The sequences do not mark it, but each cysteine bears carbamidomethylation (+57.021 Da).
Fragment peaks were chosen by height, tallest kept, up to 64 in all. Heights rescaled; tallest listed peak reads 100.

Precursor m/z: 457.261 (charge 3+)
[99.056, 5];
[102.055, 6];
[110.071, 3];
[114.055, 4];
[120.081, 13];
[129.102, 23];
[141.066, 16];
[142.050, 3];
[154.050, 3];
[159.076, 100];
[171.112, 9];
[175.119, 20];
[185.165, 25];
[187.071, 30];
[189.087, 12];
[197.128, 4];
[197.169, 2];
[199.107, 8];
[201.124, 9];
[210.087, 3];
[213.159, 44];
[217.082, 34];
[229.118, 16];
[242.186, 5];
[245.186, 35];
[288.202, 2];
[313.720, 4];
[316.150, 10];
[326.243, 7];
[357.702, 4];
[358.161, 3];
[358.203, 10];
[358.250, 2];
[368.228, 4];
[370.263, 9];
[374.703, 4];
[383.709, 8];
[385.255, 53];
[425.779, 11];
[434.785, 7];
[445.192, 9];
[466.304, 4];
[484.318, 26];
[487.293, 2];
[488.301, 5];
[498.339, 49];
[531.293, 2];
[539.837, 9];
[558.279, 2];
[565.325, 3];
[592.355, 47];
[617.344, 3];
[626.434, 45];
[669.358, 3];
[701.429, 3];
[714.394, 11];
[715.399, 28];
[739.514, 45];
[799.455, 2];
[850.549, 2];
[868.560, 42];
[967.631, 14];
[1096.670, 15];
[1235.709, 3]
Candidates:
- DASEVELKLPLR: 99%
Mods: none | Theoretical neutral mass: 1368.7613 Da | Matched intensity: 68% | Protein: DUF3669 domain-containing protein (SMACR_03379, A0A8S8ZSB2) | Order not shown by the fragments: D1-A2
Fragment assignments:
[99.056, 5] ?;
[102.055, 6] Imm-E;
[110.071, 3] ?;
[114.055, 4] ?;
[120.081, 13] ?;
[129.102, 23] ?;
[141.066, 16] ?;
[142.050, 3] ?;
[154.050, 3] ?;
[159.076, 100] a2+;
[171.112, 9] ?;
[175.119, 20] y1+;
[185.165, 25] ?;
[187.071, 30] b2+;
[189.087, 12] int. SE-CO;
[197.128, 4] ?;
[197.169, 2] ?;
[199.107, 8] ?;
[201.124, 9] int. EV-CO;
[210.087, 3] ?;
[213.159, 44] ?;
[217.082, 34] int. SE;
[229.118, 16] int. EV;
[242.186, 5] int. LK;
[245.186, 35] ?;
[288.202, 2] y2+;
[313.720, 4] y5++;
[316.150, 10] int. SEV;
[326.243, 7] ?;
[357.702, 4] ?;
[358.161, 3] int. EVE;
[358.203, 10] ?;
[358.250, 2] ?;
[368.228, 4] y3-NH3+;
[370.263, 9] y6++;
[374.703, 4] ?;
[383.709, 8] ?;
[385.255, 53] y3+;
[425.779, 11] y7-H2O++;
[434.785, 7] y7++;
[445.192, 9] int. SEVE;
[466.304, 4] ?;
[484.318, 26] y8++;
[487.293, 2] ?;
[488.301, 5] ?;
[498.339, 49] y4+;
[531.293, 2] ?;
[539.837, 9] y9-H2O++;
[558.279, 2] ?;
[565.325, 3] ?;
[592.355, 47] y10++;
[617.344, 3] ?;
[626.434, 45] y5+;
[669.358, 3] ?;
[701.429, 3] ?;
[714.394, 11] ?;
[715.399, 28] ?;
[739.514, 45] y6+;
[799.455, 2] ?;
[850.549, 2] y7-H2O+;
[868.560, 42] y7+;
[967.631, 14] y8+;
[1096.670, 15] y9+;
[1235.709, 3] ?

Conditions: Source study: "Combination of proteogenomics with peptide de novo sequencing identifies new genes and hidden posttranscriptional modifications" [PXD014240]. The sample was obtained from Sordaria macrospora. Digest: trypsin.